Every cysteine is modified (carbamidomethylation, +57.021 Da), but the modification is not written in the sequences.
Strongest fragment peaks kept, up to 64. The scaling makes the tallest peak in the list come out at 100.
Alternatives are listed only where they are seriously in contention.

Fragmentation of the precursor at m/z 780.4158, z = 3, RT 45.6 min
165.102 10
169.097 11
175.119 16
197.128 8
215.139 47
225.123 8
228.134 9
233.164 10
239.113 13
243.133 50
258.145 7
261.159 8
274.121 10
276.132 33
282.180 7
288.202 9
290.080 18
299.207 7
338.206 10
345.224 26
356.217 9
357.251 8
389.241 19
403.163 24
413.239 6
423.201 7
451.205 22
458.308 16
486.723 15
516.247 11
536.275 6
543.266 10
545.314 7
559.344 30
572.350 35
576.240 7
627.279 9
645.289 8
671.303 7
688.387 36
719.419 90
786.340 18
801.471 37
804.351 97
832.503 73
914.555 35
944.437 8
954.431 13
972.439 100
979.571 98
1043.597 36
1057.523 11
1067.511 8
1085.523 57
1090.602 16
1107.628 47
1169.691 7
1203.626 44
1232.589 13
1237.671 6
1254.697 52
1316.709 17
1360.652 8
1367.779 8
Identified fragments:
- 175.12: y(1)+ +R
- 288.20: y(2)+ +I
- 345.22: y(3)+ +G
- 458.31: y(4)+ +L
- 572.35: y(5)+ +N
- 719.42: y(6)+ +F
- 832.50: y(7)+ +L
- 979.57: y(8)+ +F
- 1107.63: y(9)+ +Q
- 1254.70: y(10)+ +F
- 1367.78: y(11)+ +I
- 239.11: b(2)+ +HT
- 576.24: b(5)+ +SYS
- 804.35: b(7)+ +LD
- 451.21: b(8)++ +P
- 972.44: b(9)+ +A
- 486.72: b(9)++
- 1085.52: b(10)+ +I
- 543.27: b(10)++
- 1232.59: b(11)+ +F
- 1360.65: b(12)+ +Q
- 1090.60: y(9)-NH3+
- 1237.67: y(10)-NH3+
- 786.34: b(7)-H2O+
- 954.43: b(9)-H2O+
- 1067.51: b(10)-H2O+
- 944.44: a(9)+
- 1057.52: a(10)+
- 169.10: internal PA
- 228.13: internal NL
- 233.16: internal IF-CO
- 261.16: internal IF
- 276.13: internal FQ
- 282.18: internal PAI
- 423.20: internal FQF
Candidates: {"HTSYSLDPAIFQFLFNLGIR": "90%"}
Modifications: none | Elemental formula: C111H163N27O29 | Precursor error: +6.2 ppm | Share of listed intensity explained: 65% | Bond coverage: 15 of 19 | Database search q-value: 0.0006 | Measured neutral mass: 2338.226 Da

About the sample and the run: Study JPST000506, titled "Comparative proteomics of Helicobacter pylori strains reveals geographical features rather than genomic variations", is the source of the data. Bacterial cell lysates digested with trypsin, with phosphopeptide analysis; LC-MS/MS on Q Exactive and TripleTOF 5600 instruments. The proteins were cleaved with trypsin.